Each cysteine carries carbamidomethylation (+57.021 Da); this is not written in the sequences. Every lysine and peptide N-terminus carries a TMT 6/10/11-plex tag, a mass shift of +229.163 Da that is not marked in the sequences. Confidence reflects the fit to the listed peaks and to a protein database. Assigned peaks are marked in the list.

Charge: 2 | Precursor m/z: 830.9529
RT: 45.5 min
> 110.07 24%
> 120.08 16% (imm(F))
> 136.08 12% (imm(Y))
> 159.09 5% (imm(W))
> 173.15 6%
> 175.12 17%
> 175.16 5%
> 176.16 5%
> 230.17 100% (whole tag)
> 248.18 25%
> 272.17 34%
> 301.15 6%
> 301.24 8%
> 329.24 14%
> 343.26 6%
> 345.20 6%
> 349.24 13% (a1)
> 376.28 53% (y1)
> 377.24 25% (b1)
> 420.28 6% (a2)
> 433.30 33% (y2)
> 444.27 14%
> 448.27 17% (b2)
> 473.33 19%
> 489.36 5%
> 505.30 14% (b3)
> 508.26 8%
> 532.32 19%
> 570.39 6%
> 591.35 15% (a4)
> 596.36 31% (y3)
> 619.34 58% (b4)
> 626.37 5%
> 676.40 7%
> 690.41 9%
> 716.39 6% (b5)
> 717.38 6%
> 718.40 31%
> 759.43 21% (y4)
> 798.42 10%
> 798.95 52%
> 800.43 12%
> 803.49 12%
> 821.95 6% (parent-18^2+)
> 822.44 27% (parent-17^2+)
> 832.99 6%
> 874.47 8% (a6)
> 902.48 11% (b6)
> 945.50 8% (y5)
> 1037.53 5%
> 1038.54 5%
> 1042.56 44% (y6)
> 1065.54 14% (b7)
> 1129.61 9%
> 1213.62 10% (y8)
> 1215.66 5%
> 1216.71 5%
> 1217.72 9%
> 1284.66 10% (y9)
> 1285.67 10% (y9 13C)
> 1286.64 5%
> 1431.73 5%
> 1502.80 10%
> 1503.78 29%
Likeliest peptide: FAGNPWYYGK - 99%
Theoretical neutral mass: 1659.8815 Da
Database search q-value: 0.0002
Residues the ladder does not order: none

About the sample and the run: This sample is of Rattus norvegicus origin. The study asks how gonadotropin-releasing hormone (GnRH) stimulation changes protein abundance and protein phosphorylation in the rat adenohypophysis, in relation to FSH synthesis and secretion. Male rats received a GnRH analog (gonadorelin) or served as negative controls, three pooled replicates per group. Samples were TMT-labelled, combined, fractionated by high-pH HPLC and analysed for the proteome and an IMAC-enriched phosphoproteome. Recorded for this sample: material: adenohypophysis; multiplexed conditions: negative control and GnRH (gonadorelin) treated. Digestion: trypsin. These are HCD spectra acquired on Q Exactive HF.